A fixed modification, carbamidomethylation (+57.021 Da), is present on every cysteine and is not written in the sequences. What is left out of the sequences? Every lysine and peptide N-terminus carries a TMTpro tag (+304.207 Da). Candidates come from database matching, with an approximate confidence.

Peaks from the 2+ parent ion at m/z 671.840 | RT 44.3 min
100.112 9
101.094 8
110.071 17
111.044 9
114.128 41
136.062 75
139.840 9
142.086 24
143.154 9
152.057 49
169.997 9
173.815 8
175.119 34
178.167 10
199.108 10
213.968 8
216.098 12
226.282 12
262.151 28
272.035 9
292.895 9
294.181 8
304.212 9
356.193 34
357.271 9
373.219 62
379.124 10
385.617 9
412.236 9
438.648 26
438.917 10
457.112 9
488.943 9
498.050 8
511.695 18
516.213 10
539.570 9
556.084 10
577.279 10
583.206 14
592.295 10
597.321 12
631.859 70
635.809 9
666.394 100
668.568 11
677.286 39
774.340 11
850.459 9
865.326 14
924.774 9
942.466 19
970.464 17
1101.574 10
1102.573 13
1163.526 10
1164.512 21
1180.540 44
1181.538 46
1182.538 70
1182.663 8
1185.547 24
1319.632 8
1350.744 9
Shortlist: {"Y[+79.9663]EPPVPTR": "strong, 95%"}
Molecular formula: C52[13C]7H93N12[15N]2O19P
Bond coverage: 4 of 7
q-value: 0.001
Protein: 26S proteasome regulatory subunit 4 (PSMC1, P62191)
Taxon: Homo sapiens
Interpreted peaks:
100.112 9 unknown
101.094 8 unknown
110.071 17 unknown
111.044 9 unknown
114.128 41 unknown
136.062 75 unknown
139.840 9 unknown
142.086 24 unknown
143.154 9 unknown
152.057 49 unknown
169.997 9 unknown
173.815 8 unknown
175.119 34 y1
178.167 10 unknown
199.108 10 unknown
213.968 8 unknown
216.098 12 unknown
226.282 12 unknown
262.151 28 unknown
272.035 9 unknown
292.895 9 unknown
294.181 8 int. PPV
304.212 9 unknown
356.193 34 y3-NH3
357.271 9 unknown
373.219 62 y3
379.124 10 unknown
385.617 9 unknown
412.236 9 unknown
438.648 26 unknown
438.917 10 unknown
457.112 9 unknown
488.943 9 unknown
498.050 8 unknown
511.695 18 unknown
516.213 10 unknown
539.570 9 unknown
556.084 10 unknown
577.279 10 unknown
583.206 14 unknown
592.295 10 unknown
597.321 12 unknown
631.859 70 unknown
635.809 9 unknown
666.394 100 y6
668.568 11 unknown
677.286 39 b2
774.340 11 b3
850.459 9 unknown
865.326 14 unknown
924.774 9 unknown
942.466 19 a5
970.464 17 b5
1101.574 10 unknown
1102.573 13 unknown
1163.526 10 unknown
1164.512 21 unknown
1180.540 44 unknown
1181.538 46 unknown
1182.538 70 unknown
1182.663 8 unknown
1185.547 24 unknown
1319.632 8 unknown
1350.744 9 unknown

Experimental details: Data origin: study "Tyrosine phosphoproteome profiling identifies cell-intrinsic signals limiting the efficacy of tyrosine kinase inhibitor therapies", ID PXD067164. Sample source (organism): Homo sapiens. The sample: material: cultured cancer cells; medium: RPMI-1640 with 10% FBS; extract: phosphotyrosine peptide immunoprecipitation then Fe-NTA enrichment. The protein sample was treated with trypsin for digestion. Acquired on Orbitrap Exploris 480 with HCD.